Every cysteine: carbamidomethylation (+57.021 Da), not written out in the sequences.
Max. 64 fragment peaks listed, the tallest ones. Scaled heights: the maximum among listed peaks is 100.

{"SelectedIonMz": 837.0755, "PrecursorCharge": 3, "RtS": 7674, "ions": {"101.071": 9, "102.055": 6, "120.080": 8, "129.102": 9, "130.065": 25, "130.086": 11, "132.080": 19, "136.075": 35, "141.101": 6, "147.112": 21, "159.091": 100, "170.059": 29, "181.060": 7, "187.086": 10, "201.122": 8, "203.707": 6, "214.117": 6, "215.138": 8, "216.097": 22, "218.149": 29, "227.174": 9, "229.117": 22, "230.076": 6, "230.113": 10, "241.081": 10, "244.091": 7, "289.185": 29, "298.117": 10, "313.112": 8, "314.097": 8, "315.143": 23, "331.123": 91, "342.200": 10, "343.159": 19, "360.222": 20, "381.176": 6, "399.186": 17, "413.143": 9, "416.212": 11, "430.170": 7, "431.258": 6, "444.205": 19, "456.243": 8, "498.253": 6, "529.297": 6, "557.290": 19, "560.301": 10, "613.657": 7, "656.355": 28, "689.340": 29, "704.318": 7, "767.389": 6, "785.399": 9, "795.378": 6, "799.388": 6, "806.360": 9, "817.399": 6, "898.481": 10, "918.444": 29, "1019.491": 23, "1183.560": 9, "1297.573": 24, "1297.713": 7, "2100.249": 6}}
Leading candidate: TNDLLVEIWQDYTTQEEAAAAK
Match confidence: 99%
Formula: C110H169N27O40 | Mass error: +1.1 ppm | Explained intensity: 79% | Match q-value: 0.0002 | Protein match: BMA-UNC-54 (bma-unc-54.2, A0A0K0JD94) | Measured neutral mass: 2508.205 Da | Residues whose order the peaks leave open: T1-N2, W9-Q10, D11-Y12
Explained peaks: 159.091: imm W; 331.123: b3; 136.075: imm Y; 218.149: y2; 289.185: y3; 918.444: y9; 689.340: y7; 656.355: b6; 1297.573: y12; 315.143: int. WQ; 1019.491: y10; 216.097: b2; 229.117: int. DL; 147.112: y1; 360.222: y4; 557.290: b5; 444.205: b4; 343.159: int. NDL; 130.086: y1-NH3; 416.212: a4; 230.113: int. TQ; 342.200: int. DLL; 560.301: y6; 898.481: b8; 101.071: imm Q; 785.399: b7; 806.360: y14²⁺; 227.174: int. LL; 129.102: y1-H2O; 201.122: y2-NH3; 314.097: b3-NH3; 456.243: int. NDLL; 313.112: b3-H2O; 704.318: y13-H2O²⁺; 244.091: int. QD; 430.170: int. WQD; 817.399: y8; 102.055: imm E; 431.258: y5; 767.389: b7-H2O; 529.297: a5; 214.117: int. AAA; 230.076: int. ND; 799.388: y8-H2O

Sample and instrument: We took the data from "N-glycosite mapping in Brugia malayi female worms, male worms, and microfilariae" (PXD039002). Material from Brugia malayi was analysed. Sample conditions: material: whole worms; time: adult female; treatment: PNGase F deglycosylation in 18O water; extract: total tryptic peptides (no enrichment). Protease used: trypsin. Data were collected with HCD fragmentation on Q Exactive.